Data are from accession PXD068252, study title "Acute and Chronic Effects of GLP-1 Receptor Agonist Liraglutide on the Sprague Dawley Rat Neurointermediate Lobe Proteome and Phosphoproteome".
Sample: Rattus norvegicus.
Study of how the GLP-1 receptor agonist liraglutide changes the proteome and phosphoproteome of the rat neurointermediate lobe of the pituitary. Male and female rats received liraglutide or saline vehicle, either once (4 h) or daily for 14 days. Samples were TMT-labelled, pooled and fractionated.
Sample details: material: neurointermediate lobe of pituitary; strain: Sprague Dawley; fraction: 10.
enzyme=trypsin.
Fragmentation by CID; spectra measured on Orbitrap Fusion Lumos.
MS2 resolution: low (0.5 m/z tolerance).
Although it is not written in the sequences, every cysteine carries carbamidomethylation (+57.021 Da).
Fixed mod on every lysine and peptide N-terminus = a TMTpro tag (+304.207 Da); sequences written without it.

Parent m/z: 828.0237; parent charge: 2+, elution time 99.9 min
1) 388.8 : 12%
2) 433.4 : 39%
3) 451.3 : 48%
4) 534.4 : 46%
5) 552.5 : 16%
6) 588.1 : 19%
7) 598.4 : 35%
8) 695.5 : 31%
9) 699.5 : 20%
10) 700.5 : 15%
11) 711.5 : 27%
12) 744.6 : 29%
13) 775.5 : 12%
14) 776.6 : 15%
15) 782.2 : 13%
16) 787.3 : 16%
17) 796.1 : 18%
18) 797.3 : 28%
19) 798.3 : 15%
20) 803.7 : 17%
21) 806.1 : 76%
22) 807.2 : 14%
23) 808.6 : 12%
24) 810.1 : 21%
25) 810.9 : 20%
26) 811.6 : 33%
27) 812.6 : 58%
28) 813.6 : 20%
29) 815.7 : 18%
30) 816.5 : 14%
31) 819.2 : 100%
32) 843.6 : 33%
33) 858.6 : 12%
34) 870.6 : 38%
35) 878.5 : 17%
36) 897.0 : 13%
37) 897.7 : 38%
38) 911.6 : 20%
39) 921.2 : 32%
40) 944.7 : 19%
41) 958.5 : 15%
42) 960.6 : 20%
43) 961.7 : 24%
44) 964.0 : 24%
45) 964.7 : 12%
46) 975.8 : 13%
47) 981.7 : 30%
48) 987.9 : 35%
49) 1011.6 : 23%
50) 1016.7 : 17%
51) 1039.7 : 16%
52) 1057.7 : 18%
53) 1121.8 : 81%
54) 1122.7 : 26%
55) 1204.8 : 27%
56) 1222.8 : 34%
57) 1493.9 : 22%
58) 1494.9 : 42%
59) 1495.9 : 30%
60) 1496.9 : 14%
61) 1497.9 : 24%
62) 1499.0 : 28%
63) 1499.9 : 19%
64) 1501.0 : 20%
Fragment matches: 451.3 is y(1) | 598.4 is y(2) | 711.5 is y(3) | 812.6 is y(4) | 911.6 is y(5) | 1121.8 is y(7) | 1222.8 is y(8) | 534.4 is b(2) | 744.6 is b(4) | 843.6 is b(5) | 944.7 is b(6) | 1057.7 is b(7) | 1204.8 is b(8) | 1039.7 is b(7)-H2O | 433.4 is b(1) or y(1)-H2O | 819.2 is precursor-H2O++ | 813.6 is y(4) M+1 | 1122.7 is y(7) M+1
ID: QTPLVTLFK (99%)
Calculated mass: 1654.0315 Da
Bonds covered: 7 of 8
Peptide ends: one end was not made by the enzyme
Residues the ladder does not order: P3-L4